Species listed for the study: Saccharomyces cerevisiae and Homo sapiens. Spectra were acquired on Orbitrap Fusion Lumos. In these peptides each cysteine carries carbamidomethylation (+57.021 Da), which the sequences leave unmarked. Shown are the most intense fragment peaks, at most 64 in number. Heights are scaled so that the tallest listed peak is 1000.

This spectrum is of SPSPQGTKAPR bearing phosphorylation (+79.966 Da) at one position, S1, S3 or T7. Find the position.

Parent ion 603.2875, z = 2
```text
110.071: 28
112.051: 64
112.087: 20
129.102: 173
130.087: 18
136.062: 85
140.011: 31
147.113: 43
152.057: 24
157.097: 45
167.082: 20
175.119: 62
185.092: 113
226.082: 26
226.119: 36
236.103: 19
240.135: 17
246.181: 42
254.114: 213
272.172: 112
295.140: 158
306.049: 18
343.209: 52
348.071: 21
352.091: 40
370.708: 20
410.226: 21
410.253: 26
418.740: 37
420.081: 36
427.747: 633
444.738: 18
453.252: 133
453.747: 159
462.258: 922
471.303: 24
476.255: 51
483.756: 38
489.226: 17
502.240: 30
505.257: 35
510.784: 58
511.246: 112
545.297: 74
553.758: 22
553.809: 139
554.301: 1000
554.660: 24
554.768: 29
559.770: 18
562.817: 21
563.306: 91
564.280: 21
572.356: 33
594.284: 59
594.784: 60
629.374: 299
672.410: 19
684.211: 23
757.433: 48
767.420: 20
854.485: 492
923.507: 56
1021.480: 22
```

Ion(s) b2 at 185.092, y9²⁺ at 511.246 and y9 at 1021.480: match for S3, no match for S1. The site that agrees with y8²⁺ at 427.747, y6 at 629.374 and y8 at 854.485 is S3 and not T7. The modification is on S3: SPS[Phospho]PQGTKAPR.

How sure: secure
What each peak is:
y1: 175.119
y2: 272.172
y3: 343.209
y4: 471.303
y5: 572.356
y6: 629.374
y7: 757.433
y8: 854.485
y8²⁺: 427.747
y9: 1021.480
y9²⁺: 511.246
y10²⁺: 559.770
b2: 185.092
b3: 352.091
y7-NH3²⁺: 370.708
y8-H2O²⁺: 418.740
y9-H3PO4: 923.507
y9-H3PO4²⁺: 462.258
y9-H2O²⁺: 502.240
y10-H3PO4²⁺: 510.784
b2-H2O: 167.082
b3-H3PO4: 254.114
a2: 157.097
p-H3PO4²⁺: 554.301
p-H2O²⁺: 594.284
int PQ: 226.119
immonium R-NH3: 112.087
p-H2O²⁺ M+1: 594.784